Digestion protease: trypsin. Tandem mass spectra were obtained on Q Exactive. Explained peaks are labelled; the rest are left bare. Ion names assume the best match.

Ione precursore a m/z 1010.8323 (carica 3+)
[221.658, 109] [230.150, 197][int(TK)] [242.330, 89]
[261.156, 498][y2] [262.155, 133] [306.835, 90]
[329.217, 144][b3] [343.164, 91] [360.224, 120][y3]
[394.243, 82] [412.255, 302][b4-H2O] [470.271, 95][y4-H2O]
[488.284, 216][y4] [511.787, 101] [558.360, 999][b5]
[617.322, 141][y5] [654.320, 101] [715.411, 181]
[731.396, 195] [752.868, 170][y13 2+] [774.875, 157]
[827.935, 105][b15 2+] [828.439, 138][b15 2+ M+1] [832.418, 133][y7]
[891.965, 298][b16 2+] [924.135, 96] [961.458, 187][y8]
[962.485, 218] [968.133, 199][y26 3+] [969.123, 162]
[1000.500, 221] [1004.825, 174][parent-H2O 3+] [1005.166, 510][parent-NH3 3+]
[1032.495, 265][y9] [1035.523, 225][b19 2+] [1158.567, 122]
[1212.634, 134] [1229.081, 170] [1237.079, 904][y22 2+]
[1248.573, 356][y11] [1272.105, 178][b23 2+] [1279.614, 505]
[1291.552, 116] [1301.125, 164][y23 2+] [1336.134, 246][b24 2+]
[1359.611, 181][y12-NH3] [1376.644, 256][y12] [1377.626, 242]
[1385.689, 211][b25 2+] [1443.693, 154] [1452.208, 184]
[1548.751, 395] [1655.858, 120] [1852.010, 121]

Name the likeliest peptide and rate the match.
KSLTKPLAENEEGEKQSEAENTEQVNK, probability 0.99